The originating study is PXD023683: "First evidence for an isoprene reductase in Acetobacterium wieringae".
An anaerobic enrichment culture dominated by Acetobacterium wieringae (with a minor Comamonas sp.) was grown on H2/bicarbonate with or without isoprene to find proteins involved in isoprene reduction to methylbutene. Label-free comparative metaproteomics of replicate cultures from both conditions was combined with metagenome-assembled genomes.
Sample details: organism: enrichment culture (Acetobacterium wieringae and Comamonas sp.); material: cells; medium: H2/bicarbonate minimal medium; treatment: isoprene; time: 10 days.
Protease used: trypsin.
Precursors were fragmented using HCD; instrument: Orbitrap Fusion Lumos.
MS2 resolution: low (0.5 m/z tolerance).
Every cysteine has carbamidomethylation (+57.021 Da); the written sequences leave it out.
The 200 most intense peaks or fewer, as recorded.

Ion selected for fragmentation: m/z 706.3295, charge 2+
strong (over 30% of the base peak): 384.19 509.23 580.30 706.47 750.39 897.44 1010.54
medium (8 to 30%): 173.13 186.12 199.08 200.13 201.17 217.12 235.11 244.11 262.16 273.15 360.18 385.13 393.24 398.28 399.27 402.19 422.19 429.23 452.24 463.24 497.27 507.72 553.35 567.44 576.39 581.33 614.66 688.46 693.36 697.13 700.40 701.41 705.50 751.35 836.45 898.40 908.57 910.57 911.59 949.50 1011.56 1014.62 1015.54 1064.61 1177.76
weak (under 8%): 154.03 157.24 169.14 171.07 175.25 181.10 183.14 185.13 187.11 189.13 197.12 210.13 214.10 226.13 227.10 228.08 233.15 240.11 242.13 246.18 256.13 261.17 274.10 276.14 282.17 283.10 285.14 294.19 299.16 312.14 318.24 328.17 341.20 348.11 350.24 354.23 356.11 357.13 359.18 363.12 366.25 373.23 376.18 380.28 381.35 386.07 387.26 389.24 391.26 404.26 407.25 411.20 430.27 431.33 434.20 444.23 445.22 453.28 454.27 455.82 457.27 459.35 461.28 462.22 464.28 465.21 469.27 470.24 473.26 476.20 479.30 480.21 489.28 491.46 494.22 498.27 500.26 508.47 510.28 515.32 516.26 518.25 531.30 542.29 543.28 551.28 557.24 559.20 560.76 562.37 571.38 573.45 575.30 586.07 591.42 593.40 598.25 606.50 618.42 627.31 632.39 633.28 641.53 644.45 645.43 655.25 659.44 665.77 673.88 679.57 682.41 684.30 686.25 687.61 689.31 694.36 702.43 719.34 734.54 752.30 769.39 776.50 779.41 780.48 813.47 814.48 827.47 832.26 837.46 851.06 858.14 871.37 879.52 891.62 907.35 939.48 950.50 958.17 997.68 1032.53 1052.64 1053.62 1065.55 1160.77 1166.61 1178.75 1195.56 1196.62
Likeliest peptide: ESGQLFGIASCDK
Match confidence: 0.99
Mods: only the fixed ones; Calculated monoisotopic mass: 1410.6449 Da; Precursor error: -0.3 ppm; Matched intensity: 29%; Bond coverage: 9 of 12; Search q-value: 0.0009; Stretches of unproven order: E1-S2, G3-Q4, D12-K13
Explained peaks: y7 = 750.39; y8 = 897.44; y5 = 580.30; y9 = 1010.54; y4 = 509.23; b4-H2O = 384.19; y8 13C = 898.40; y7 13C = 751.35; y3 = 422.19; y9 13C = 1011.56; y6 = 693.36; b5-H2O = 497.27; y5 13C = 581.33; y2 = 262.16; y2-H2O = 244.11; b4 = 402.19; b2-H2O = 199.08; b2 = 217.12; y11 = 1195.56; y4 13C = 510.28; a3 = 246.18; b3-H2O = 256.13; a2 = 189.13; b5 = 515.32; b7 = 719.34; b8-H2O = 814.48; y11 13C = 1196.62; y6 13C = 694.36